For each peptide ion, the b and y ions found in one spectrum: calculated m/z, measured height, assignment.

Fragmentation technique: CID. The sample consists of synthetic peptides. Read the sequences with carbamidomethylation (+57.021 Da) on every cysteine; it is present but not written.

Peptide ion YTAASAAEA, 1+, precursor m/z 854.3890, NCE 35
407.193 = 22 (b4)
448.204 = 66 (y5)
494.225 = 44 (b5)
519.241 = 44 (y6)
565.262 = 187 (b6)
590.278 = 88 (y7)
636.299 = 352 (b7)
765.341 = 1000 (b8)

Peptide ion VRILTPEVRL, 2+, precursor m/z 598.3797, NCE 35
256.177 = 90 (b2)
340.726 = 20 (b6++)
357.711 = 10 (y6++)
369.261 = 20 (b3)
387.271 = 710 (y3)
414.253 = 10 (y7++)
454.782 = 30 (b8++)
470.795 = 10 (y8++)
482.345 = 50 (b4)
516.314 = 30 (y4)
532.832 = 260 (b9++)
548.846 = 100 (y9++)
583.393 = 150 (b5)
613.367 = 100 (y5)
680.445 = 20 (b6)
714.414 = 100 (y6)
809.488 = 1000 (b7)
827.499 = 120 (y7)
908.556 = 80 (b8)
940.583 = 190 (y8)

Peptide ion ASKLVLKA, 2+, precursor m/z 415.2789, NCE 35
159.076 = 70 (b2)
200.631 = 60 (b4++)
218.150 = 250 (y2)
287.171 = 80 (b3)
331.234 = 230 (y3)
336.244 = 450 (y6++)
370.755 = 350 (b7++)
379.760 = 900 (y7++)
400.255 = 260 (b4)
430.302 = 280 (y4)
499.324 = 270 (b5)
543.386 = 560 (y5)
612.408 = 1000 (b6)
671.481 = 160 (y6)
740.503 = 70 (b7)
758.513 = 30 (y7)

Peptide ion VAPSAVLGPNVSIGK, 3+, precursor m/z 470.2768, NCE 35
147.113 = 20 (y1)
159.113 = 20 (y3++)
171.113 = 120 (b2)
204.134 = 30 (y2)
268.166 = 30 (b3)
317.218 = 90 (y3)
355.198 = 50 (b4)
357.711 = 520 (y7++)
386.222 = 470 (y8++)
404.250 = 80 (y4)
426.235 = 120 (b5)
442.764 = 590 (y9++)
492.298 = 190 (y10++)
503.319 = 100 (y5)
525.303 = 450 (b6)
527.816 = 30 (y11++)
571.332 = 20 (y12++)
617.362 = 80 (y6)
619.859 = 1000 (y13++)
638.387 = 220 (b7)
655.377 = 20 (y14++)
695.409 = 160 (b8)
714.414 = 460 (y7)
771.436 = 330 (y8)
884.520 = 40 (y9)

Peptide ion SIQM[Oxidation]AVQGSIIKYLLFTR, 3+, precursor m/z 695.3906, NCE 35
201.123 = 15 (b2)
276.167 = 29 (y2)
329.182 = 44 (b3)
423.235 = 162 (y3)
470.784 = 44 (y7++)
476.217 = 44 (b4)
527.326 = 59 (y8++)
536.319 = 279 (y4)
547.254 = 73 (b5)
583.868 = 118 (y9++)
627.384 = 103 (y10++)
636.853 = 29 (b12++)
646.323 = 88 (b6)
649.403 = 88 (y5)
655.895 = 309 (y11++)
718.384 = 118 (b13++)
719.924 = 412 (y12++)
769.459 = 353 (y13++)
774.381 = 118 (b7)
804.977 = 382 (y14++)
812.466 = 103 (y6)
831.403 = 103 (b8)
878.495 = 706 (y15++)
905.003 = 29 (b16++)
918.435 = 29 (b9)
942.524 = 1000 (y16++)
955.526 = 15 (b17++)
1031.519 = 15 (b10)
1144.603 = 44 (b11)

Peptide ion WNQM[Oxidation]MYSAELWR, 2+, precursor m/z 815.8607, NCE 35
301.130 = 148 (b2)
361.198 = 295 (y2)
381.201 = 33 (y6++)
429.188 = 98 (b3)
474.282 = 492 (y3)
528.253 = 98 (y8++)
576.224 = 115 (b4)
601.770 = 49 (y9++)
603.325 = 508 (y4)
665.800 = 394 (y10++)
674.362 = 344 (y5)
707.264 = 180 (b5)
722.821 = 180 (y11++)
761.394 = 1000 (y6)
870.327 = 115 (b6)
924.457 = 656 (y7)
957.359 = 98 (b7)
1028.396 = 131 (b8)
1055.498 = 492 (y8)
1157.439 = 131 (b9)
1202.533 = 328 (y9)
1270.523 = 98 (b10)
1330.592 = 262 (y10)
1456.602 = 197 (b11)

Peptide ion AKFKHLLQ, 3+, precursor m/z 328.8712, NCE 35
147.076 = 330 (y1)
200.139 = 100 (b2)
260.160 = 90 (y2)
306.684 = 290 (b5++)
319.703 = 40 (y5++)
347.208 = 20 (b3)
363.227 = 270 (b6++)
373.245 = 60 (y3)
393.237 = 470 (y6++)
419.769 = 1000 (b7++)
457.285 = 170 (y7++)
475.303 = 50 (b4)
510.303 = 10 (y4)

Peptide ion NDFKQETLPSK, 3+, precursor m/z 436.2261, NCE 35
147.113 = 33 (y1)
230.077 = 200 (b2)
331.198 = 467 (y3)
377.146 = 33 (b3)
381.674 = 67 (b6++)
401.719 = 67 (y7++)
444.282 = 133 (y4)
465.766 = 133 (y8++)
488.740 = 67 (b8++)
505.241 = 67 (b4)
539.301 = 1000 (y9++)
545.329 = 167 (y5)
580.783 = 67 (b10++)
596.814 = 433 (y10++)
674.372 = 33 (y6)